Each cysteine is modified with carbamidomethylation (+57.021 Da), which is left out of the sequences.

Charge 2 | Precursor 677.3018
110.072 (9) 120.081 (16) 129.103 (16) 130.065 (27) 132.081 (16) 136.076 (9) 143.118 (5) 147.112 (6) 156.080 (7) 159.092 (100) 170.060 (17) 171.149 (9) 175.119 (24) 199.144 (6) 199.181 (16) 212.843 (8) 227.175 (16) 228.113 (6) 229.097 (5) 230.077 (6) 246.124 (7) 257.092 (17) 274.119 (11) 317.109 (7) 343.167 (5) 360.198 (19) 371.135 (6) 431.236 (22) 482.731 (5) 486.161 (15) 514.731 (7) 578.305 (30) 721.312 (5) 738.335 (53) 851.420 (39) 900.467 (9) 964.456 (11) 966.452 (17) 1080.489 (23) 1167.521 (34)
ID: WSNDLCFAGQR
Estimated probability: 99%
Modifications: only the fixed ones
Molecular formula: C58H84N18O18S
Calculated mass: 1352.5932 Da
Bonds covered: 9 of 10
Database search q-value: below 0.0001
Organism: Dreissena polymorpha
Precursor neutral mass: 1352.589 Da
Order taken from the database: G9-Q10
Fragment annotation:
- y1, 175.119
- y3, 360.198
- y4, 431.236
- y5, 578.305
- y6, 738.335
- y7, 851.420
- y8, 966.452
- y9, 1080.489
- y10, 1167.521
- b2, 274.119
- y6-NH3, 721.312
- b3-NH3, 371.135
- b4-NH3, 486.161
- a2, 246.124
- int(ND), 230.077
- int(SND), 317.109
- F immonium, 120.081
- W immonium, 159.092

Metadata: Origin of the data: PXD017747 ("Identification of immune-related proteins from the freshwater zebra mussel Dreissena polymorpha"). The sample material stems from Dreissena polymorpha. Digestion protease: trypsin. Acquisition was done on Q Exactive HF.